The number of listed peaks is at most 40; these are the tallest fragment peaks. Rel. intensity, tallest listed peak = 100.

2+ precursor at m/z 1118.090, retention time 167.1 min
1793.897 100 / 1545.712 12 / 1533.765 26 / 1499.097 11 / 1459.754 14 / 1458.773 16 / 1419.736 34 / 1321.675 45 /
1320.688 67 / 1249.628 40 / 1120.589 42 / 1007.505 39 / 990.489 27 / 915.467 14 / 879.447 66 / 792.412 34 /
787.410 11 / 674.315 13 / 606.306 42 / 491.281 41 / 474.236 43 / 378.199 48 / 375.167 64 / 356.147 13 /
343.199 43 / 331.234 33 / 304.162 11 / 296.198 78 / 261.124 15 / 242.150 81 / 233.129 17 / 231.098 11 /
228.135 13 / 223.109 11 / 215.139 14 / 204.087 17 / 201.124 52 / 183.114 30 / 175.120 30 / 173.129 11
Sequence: VTLQPYNVAQ(+0.98)LQSSVDLSGSK
Reliability: 0.90
Alternatives: none close
Mods: deamidation on Q10; Formula: C97H159N25O35; Theoretical neutral mass: 2234.1430 Da; Backbone bonds with an ion: 12 of 20; Protein: IgGFc-binding protein (FCGBP, Q9Y6R7); Location: 193-213; Organism: Homo sapiens; Residues the ladder does not order: V1-T2, L3-Q4, P5-Y6, V8-A9, S14-V15, S18-K21
Peak assignments: 1793.897 = y17 | 242.150 = internal LQ | 296.198 = b3-18 | 879.447 = y9 | 375.167 = internal PYN | 201.124 = b2 | 378.199 = y4 | 343.199 = internal TLQ | 474.236 = internal PYNV | 1120.589 = y11 | 606.306 = y6 | 491.281 = y5 | 1249.628 = y12 | 1007.505 = y10 | 792.412 = y8 | 1419.736 = y14 | 183.114 = b2-18 | 1533.765 = y15 | 233.129 = internal PY-28 | 261.124 = internal PY | 215.139 = internal TL | 674.315 = internal PYNVAQ(+0.98) | 173.129 = a2

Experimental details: Biological source: Homo sapiens. Conditions of this sample: material: colon mucosa biopsy (sigmoid); clinical group: healthy control; method: nanoLC C18, Q Exactive Plus, positive DDA, label-free. The enzyme used for digestion was trypsin. Fragmentation by HCD.